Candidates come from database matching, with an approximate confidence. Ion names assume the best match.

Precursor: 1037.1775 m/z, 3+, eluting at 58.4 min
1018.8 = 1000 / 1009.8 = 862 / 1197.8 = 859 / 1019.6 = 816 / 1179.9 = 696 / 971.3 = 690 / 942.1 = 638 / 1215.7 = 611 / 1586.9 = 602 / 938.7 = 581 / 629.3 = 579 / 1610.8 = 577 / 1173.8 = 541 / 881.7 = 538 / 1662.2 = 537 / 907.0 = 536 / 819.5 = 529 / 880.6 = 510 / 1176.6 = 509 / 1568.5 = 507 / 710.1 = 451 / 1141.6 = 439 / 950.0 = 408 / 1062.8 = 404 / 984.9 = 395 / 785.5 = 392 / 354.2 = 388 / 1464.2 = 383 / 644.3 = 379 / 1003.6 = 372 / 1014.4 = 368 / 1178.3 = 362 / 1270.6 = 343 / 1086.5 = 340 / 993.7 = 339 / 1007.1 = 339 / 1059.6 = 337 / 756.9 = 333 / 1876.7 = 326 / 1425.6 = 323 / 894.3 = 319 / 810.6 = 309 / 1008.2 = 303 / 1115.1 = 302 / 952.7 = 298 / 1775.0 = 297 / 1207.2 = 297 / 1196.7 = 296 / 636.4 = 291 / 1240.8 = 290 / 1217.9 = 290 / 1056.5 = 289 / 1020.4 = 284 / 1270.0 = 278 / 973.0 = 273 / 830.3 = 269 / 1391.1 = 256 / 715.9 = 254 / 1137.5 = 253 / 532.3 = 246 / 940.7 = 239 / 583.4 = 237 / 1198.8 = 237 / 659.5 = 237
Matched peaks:
810.6,y(10)
881.7,y(11) +A
938.7,y(12) +G
1196.7,y(14) +EE
1610.8,y(18)
1425.6,y(29)^2
1086.5,b(19)^2
1115.1,b(20)^2 +G
1270.0,b(25)-18^2
Leading candidate: MKNYTITVN[Deamidated]GNVYDVTVEEGAGGAAPAAAPK (prob. 50%) / MKN[Deamidated]YTITVNGNVYDVTVEEGAGGAAPAAAPK (prob. 20%) / MKNYTITVNGN[Deamidated]VYDVTVEEGAGGAAPAAAPK (prob. 10%)
Measured neutral mass: 3108.511 Da

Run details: enzyme=trypsin. Fragmented by CID. Fragment masses are of low resolution, good to about 0.5 m/z.